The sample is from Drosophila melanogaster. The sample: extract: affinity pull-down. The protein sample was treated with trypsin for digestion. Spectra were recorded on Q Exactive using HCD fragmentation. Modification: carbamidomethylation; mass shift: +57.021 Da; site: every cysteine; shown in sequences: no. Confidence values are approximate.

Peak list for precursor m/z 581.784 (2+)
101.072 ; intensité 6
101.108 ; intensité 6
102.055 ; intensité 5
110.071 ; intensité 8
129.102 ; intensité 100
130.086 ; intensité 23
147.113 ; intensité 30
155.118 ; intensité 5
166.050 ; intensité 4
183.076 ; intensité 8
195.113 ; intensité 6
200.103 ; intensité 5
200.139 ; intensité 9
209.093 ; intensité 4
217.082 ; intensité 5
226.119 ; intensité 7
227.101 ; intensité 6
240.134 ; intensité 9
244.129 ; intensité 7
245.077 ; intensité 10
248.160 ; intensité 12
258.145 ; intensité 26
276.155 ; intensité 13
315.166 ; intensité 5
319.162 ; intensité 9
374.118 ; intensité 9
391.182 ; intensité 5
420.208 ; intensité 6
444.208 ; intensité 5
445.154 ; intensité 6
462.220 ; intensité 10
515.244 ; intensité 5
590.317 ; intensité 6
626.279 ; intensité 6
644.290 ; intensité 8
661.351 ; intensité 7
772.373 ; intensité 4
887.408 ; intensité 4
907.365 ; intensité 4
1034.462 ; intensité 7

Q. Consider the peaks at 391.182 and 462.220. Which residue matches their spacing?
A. With a residue mass of 71.037, alanine (A) matches the gap of 71.038.

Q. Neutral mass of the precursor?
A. Result 1161.553 Da; calc: (m/z − 1.00728) × 2.

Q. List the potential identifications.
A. KDEEAKADEK [firm]

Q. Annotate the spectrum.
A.
m/z 147.113: y(1)
m/z 276.155: y(2)
m/z 391.182: y(3)
m/z 462.220: y(4)
m/z 590.317: y(5)
m/z 661.351: y(6)
m/z 1034.462: y(9)
m/z 244.129: b(2)
m/z 887.408: b(8)
m/z 444.208: b(8)(2+)
m/z 129.102: y(1)-18
m/z 130.086: y(1)-17
m/z 258.145: y(2)-18
m/z 226.119: b(2)-18
m/z 227.101: b(2)-17
m/z 101.108: a(1)
m/z 315.166: int KAD
m/z 374.118: int DEE
m/z 445.154: int DEEA
m/z 102.055: E immonium